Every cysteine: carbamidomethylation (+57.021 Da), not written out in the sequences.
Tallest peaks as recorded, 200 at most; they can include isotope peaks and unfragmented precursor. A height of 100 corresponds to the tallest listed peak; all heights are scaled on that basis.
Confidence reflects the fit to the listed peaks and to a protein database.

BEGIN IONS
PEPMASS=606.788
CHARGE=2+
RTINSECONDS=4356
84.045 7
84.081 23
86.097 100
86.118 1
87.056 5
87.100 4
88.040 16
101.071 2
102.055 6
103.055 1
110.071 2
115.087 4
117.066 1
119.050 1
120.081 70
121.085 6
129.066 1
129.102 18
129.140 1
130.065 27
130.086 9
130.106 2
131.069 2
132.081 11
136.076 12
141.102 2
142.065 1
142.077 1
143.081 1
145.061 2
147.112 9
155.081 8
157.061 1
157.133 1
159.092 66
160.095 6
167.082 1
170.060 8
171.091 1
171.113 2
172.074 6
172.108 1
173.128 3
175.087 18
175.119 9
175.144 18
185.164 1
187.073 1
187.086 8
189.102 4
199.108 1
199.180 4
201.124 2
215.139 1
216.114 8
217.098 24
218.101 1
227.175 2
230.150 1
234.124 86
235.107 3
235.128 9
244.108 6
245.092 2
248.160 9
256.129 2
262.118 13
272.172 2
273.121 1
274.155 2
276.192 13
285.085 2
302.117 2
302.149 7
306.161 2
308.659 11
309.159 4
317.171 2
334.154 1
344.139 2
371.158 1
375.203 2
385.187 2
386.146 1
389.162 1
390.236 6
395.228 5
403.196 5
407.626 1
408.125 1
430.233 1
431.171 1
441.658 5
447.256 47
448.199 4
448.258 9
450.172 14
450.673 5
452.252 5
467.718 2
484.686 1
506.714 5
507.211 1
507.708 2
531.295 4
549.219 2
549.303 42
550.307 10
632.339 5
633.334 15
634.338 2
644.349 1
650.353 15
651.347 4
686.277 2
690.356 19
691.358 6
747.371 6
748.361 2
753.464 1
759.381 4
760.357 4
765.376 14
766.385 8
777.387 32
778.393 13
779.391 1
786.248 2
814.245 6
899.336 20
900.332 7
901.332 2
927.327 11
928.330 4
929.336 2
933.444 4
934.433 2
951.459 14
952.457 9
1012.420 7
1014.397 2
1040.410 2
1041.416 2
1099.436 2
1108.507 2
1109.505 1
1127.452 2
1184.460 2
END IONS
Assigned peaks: {"84.081": "imm. K-NH3", "87.056": "a1", "88.040": "imm. D", "120.081": "imm. F", "121.085": "imm. F isotope", "129.102": "y1-H2O", "130.086": "y1-NH3", "147.112": "y1", "159.092": "imm. W", "160.095": "imm. W isotope", "230.150": "y2-H2O", "234.124": "a2", "235.128": "a2 isotope", "244.108": "b2-H2O", "245.092": "b2-NH3", "248.160": "y2", "256.129": "int TPG", "262.118": "b2", "302.149": "int PGF", "371.158": "int DTPG", "395.228": "y3", "403.196": "int TPGF", "431.171": "b3-NH3", "448.199": "b3", "452.252": "y4", "467.718": "y8-NH3++", "531.295": "y5-H2O", "549.303": "y5", "550.307": "y5 isotope", "632.339": "y6-H2O", "650.353": "y6", "747.371": "y7-H2O", "765.376": "y7", "766.385": "y7 isotope", "933.444": "y8-H2O", "934.433": "y8-NH3", "951.459": "y8", "952.457": "y8 isotope"}
Possible peptides:
1. NFWDTPGFTK (prob. 99%)
Modified residues: none
Molecular formula: C58H77N13O16
Intensity explained: 44%
Backbone bonds with an ion: 8 of 9
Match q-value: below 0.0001
Protein's organism: Phaeocystis antarctica
Observed mass: 1211.561 Da

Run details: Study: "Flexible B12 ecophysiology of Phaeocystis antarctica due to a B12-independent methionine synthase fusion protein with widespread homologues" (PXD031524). The sample originates from Phaeocystis antarctica. Digest: trypsin. Data were collected on Q Exactive.